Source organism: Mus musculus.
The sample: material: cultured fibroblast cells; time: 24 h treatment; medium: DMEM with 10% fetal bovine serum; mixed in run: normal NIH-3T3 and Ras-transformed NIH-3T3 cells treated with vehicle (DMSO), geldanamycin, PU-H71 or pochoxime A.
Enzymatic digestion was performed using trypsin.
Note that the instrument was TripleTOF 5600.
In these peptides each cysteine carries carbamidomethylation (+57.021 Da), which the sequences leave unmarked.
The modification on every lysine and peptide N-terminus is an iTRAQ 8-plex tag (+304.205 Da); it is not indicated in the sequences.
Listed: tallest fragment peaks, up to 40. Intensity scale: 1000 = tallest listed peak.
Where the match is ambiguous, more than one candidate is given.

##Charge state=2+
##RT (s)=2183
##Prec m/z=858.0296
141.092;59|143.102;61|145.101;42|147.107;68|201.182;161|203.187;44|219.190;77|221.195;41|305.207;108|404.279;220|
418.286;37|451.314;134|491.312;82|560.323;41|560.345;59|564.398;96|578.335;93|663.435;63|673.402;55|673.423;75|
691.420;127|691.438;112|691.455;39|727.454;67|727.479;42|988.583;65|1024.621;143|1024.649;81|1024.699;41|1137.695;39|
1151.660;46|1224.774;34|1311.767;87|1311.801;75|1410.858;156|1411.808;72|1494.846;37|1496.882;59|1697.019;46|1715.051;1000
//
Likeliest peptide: VSSLPTVYLK (prob. 0.99)
Mods: only the fixed ones
Elemental formula: C66[13C]14H135N17[15N]2O21
Matched intensity: 59%
Measured neutral mass: 1714.045 Da
Residues whose order the peaks leave open: P5-V7
Marked peaks:
ion	m/z
precursor	1715.05
b1	404.28
y6	1024.62
y1	451.31
b4	691.44
y2	564.40
b3	578.34
y9	1311.77
b2	491.31
b4-H2O	673.42
y3	727.45
b7	988.58
b3-H2O	560.35
b8	1151.66
y7	1137.70
y8	1224.77